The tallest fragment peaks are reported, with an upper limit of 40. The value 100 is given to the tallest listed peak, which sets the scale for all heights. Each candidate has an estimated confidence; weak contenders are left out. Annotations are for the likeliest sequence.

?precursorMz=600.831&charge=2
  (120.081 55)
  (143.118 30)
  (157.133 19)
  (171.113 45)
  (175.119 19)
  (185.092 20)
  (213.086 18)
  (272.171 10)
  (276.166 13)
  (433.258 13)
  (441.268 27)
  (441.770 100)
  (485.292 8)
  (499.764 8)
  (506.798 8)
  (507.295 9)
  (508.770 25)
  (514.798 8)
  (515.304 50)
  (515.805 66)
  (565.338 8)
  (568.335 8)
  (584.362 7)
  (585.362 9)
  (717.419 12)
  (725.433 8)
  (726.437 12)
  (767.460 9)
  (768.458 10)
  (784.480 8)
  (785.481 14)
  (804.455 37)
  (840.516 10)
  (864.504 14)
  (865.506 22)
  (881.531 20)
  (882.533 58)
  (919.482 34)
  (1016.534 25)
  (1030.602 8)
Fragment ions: 175.119 [y1 +R] | 717.419 [y7] | 804.455 [y8 +S] | 919.482 [y9 +D] | 1016.534 [y10 +P] | 508.770 [y10++] | 499.764 [y10-H2O++] | 157.133 [a2]
Best match: ALPDSGSTALLR
Probability: 90%
Modifications: none | Formula: C51H89N15O18 | Calculated monoisotopic mass: 1199.6510 Da | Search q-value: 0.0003 | Organism: Bos taurus

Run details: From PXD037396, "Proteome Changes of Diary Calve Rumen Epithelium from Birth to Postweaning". Organism(s): Bos taurus. Recorded for this sample: strain: Holstein; material: rumen epithelium. Digested with trypsin. Instrument: Q Exactive HF; fragmentation: HCD.